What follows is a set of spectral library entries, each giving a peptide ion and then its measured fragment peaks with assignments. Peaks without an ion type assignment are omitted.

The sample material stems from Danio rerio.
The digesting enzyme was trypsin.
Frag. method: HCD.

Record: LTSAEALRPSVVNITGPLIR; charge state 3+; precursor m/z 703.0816
159.077/5 <internal SA>
175.119/11 <y1>
185.093/5 <internal PS>
187.144/30 <a2>
197.129/8 <b2-H2O>
211.145/4 <internal PL>
215.139/16 <b2>
284.162/9 <b3-H2O>
359.158/4 <internal SAEA>
498.340/4 <y4>
555.362/16 <y5>
656.410/45 <y6>
711.435/10 <y13++>
767.977/9 <y14++>
769.497/8 <y7>
803.497/24 <y15++>
842.476/3 <b8>
859.507/3 <y16-NH3++>
868.017/23 <y16++>
883.541/21 <y8>
903.530/12 <y17++>
904.040/17 <y17++ isotope>
938.545/7 <y18-NH3++>
947.052/78 <y18++>
947.553/100 <y18++ isotope>
989.070/4 <y19-NH3++>
997.578/20 <y19++>
998.078/28 <y19++ isotope>
1097.637/5 <a11>
1125.634/8 <b11>
1265.770/15 <y12>
1338.745/5 <b13>
1339.744/5 <b13 isotope>
ID confidence: 0.99

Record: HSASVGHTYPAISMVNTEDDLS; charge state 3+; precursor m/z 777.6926
169.098/7 <internal PA>
188.103/5 <internal NT-CO>
198.088/9 <internal NT-H2O>
201.124/14 <y2-H2O>
203.103/6 <internal TE-CO>
216.098/17 <internal NT>
219.080/5 <internal SM>
219.135/10 <y2>
225.099/18 <b2>
231.098/12 <internal TE>
282.182/6 <internal PAI>
338.662/9 <b7++>
342.094/5 <internal EDD-H2O>
346.125/5 <internal TED>
360.104/8 <internal EDD>
369.214/6 <internal PAIS>
380.181/17 <b8-H2O++>
389.186/17 <b8++>
460.169/5 <internal NTED>
461.151/12 <internal TEDD>
461.713/16 <b9-H2O++>
470.718/20 <b9++>
482.240/6 <b5>
500.256/5 <internal PAISM>
519.244/7 <b10++>
539.258/6 <b6>
545.758/7 <b11-H2O++>
554.763/43 <b11++>
599.326/5 <internal PAISMV>
602.300/6 <b12-H2O++>
611.305/28 <b12++>
645.816/100 <b13-H2O++>
654.822/72 <b13++>
676.318/9 <b7>
711.337/33 <b14-H2O++>
720.342/16 <b14++>
759.359/6 <b8-H2O>
769.876/11 <b15++>
770.379/13 <b15++ isotope>
826.895/6 <b16++>
922.418/17 <b9-H2O>
940.429/36 <b9>
1108.519/11 <b11>
1221.602/13 <b12>
1290.631/7 <b13-H2O>
1308.634/6 <b13>
1439.678/5 <b14>
1538.744/5 <b15>
1539.746/6 <b15 isotope>
ID confidence: 0.99

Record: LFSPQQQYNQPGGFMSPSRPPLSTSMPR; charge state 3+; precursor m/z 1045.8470
226.119/22 <internal PQ>
233.165/13 <a2>
255.146/4 <y2-NH3>
257.125/6 <internal QQ>
261.160/9 <b2>
272.172/3 <y2>
278.114/3 <internal YN>
295.141/6 <internal SPQ-H2O>
313.151/3 <internal SPQ>
330.180/4 <b3-H2O>
348.193/4 <b3>
354.178/15 <internal PQQ>
441.210/5 <internal SPQQ>
482.237/9 <internal PQQQ>
645.299/3 <internal PQQQY>
663.355/11 <y12++>
706.872/9 <y13++>
759.345/3 <internal PQQQYN>
772.395/5 <y14++>
845.929/3 <y15++>
874.439/4 <y16++>
902.948/6 <y17++>
930.118/15 <y25+++>
930.451/30 <y25+++ isotope>
942.464/3 <y18-H2O++>
942.966/7 <y18-NH3++>
951.474/100 <y18++>
959.132/3 <y26+++>
959.462/8 <y26+++ isotope>
985.516/12 <y9>
1006.993/6 <y19-NH3++>
1015.503/19 <y19++>
1064.015/4 <y20-NH3++>
1072.525/35 <y20++>
1145.548/4 <y21-NH3++>
1154.057/46 <y21++>
1209.080/2 <y22-H2O++>
1209.576/9 <y22-NH3++>
1218.087/32 <y22++>
1273.603/12 <y23-NH3++>
1282.117/26 <y23++>
1308.680/3 <y12-NH3>
1337.633/4 <y24-NH3++>
1338.136/7 <y24-NH3++ isotope>
1346.146/7 <y24++>
1386.162/2 <y25-NH3++>
1394.675/15 <y25++>
1438.189/9 <y26++>
1884.919/3 <y18-NH3>
ID confidence: 0.99